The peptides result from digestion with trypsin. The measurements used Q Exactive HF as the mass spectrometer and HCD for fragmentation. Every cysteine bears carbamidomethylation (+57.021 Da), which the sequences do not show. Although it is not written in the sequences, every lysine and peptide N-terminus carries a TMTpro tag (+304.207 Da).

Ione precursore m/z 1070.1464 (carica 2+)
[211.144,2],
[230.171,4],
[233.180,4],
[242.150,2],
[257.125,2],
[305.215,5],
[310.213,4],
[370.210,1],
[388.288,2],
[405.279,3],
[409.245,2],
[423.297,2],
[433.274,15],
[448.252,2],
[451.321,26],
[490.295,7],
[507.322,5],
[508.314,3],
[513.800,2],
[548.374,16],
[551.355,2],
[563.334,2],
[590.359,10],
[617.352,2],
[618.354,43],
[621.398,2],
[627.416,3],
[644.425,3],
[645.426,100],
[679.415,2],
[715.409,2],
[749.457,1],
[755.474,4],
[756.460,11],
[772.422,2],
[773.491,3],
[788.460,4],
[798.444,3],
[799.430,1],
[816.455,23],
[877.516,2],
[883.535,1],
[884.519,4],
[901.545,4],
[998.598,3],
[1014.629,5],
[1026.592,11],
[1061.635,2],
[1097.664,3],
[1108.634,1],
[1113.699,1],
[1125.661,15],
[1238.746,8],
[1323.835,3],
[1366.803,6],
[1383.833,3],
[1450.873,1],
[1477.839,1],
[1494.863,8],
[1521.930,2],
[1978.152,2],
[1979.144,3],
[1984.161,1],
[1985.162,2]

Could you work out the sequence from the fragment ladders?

Precursor neutral mass is 2138.278 Da (m/z 1070.1464, charge state 2+).

The y series is read from the C-terminus and starts from water plus a proton (19.018):
y1 451.321: +432.303 = K(+304.21)
y2 548.374: +97.053 = P
y3 645.426: +97.052 = P
y4 773.491: +128.065 = Q
y5 901.545: +128.054 = Q
y6 1014.629: +113.084 = L/I
y7 1113.699: +99.070 = V
y9 1323.835: +210.136 = a gap, perhaps L/I + P
y11 1521.930: +198.095 = a gap, perhaps P + T
What is left from the last y ion to MH+: 617.36 = a gap that this step does not resolve

b-ion ladder, read starting at the N-terminus, from a single proton (1.007):
b1 433.274: +432.267 = Q with the terminal +304.21
b2 490.295: +57.021 = G
b3 618.354: +128.059 = Q
b4 715.409: +97.055 = P
b5 816.455: +101.046 = T
b7 1026.592: +210.137 = a gap, perhaps L/I + P
b8 1125.661: +99.069 = V
b9 1238.746: +113.085 = L/I
b10 1366.803: +128.057 = Q
b11 1494.863: +128.060 = Q
Interval from the last b ion to the full peptide (MH+ less H2O): 626.41 = a gap that this step does not resolve

These steps get as far as QGQPT<210.137>VLQQPPK, leaving the gaps open. L = Leu or Ile.

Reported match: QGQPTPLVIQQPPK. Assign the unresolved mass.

- PL: calculated 210.137, observed 210.137
Peptide mass: 2138.271 Da (calculated).

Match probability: 0.99
Ions assigned:
mz,ion
645.426,y3
618.354,b3
451.321,y1
816.455,b5
548.374,y2
1125.661,b8
433.274,b1
756.460,y4-NH3
1026.592,b7
590.359,a3
1494.863,b11
1238.746,b9
490.295,b2
1366.803,b10
1014.629,y6
305.215,intact tag
755.474,y4-H2O
884.519,y5-NH3
788.460,a5
901.545,y5
310.213,PLV internal
1097.664,a8
627.416,y3-H2O
1323.835,y9
998.598,a7
508.314,PTPLV internal
773.491,y4
798.444,b5-H2O
405.279,a1
1061.635,parent-NH3++
211.144,PL internal
1521.930,y11
409.245,PTPL internal
423.297,PLVI internal
679.415,PLVIQQ internal
621.398,PTPLVI internal
257.125,QQ internal
715.409,b4
551.355,PLVIQ internal
242.150,IQ internal
1113.699,y7
1477.839,b11-NH3
370.210,IQQ internal
1108.634,b8-NH3
799.430,b5-NH3